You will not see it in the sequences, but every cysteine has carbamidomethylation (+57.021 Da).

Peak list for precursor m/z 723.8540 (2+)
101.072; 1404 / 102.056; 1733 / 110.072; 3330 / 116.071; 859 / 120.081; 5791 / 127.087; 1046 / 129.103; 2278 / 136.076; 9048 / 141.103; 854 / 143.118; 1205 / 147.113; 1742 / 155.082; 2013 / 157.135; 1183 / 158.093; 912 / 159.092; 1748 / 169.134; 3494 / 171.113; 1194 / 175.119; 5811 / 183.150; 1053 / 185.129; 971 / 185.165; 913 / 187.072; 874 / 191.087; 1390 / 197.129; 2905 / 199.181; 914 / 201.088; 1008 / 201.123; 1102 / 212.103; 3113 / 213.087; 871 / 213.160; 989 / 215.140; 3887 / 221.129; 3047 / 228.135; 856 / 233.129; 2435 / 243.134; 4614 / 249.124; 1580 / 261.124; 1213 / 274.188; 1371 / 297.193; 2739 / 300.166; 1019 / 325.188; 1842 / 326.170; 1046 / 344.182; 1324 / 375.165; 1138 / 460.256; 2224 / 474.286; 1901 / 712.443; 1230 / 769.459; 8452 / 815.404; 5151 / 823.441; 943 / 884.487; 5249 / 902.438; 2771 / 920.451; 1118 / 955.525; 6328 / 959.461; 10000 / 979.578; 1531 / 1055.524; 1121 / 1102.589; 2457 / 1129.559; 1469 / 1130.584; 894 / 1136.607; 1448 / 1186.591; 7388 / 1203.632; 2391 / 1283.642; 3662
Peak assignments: y1 +R at 175.119, y3 +LW at 474.286, y6 +PED at 815.404, y7 +S at 902.438, y8 +G at 959.461, y10 +GI at 1129.559, y11 +G at 1186.591, y12 +P at 1283.642, b2 +YP at 261.124, b4 +GG at 375.165, y1-NH3 at 158.093, y9-NH3 at 1055.524, a2 at 233.129, int(PGG) at 212.103, int(GGI) at 228.135, int(PGGI) at 325.188, Imm-E at 102.056, Imm-Y at 136.076, Imm-W at 159.092
Candidates, best first:
#1 YPGGIGSPEDLWR 99%
Modifications: none
Formula: C66H95N17O20
Cleavages seen: 9 of 12
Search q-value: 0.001
Protein: Erythronolide synthase, modules 1 and 2 (eryA4, A0ABY3YT70)
Measured neutral mass: 1445.693 Da

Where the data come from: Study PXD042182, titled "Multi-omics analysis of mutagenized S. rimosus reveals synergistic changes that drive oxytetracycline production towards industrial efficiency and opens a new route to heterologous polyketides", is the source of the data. Sampled organism(s): Streptomyces rimosus subsp. rimosus. The sample: material: cells. The proteins underwent trypsin digestion. MS instrument: Q Exactive HF. Fragment peaks have been charge-reduced to 1+ wherever their charge could be determined.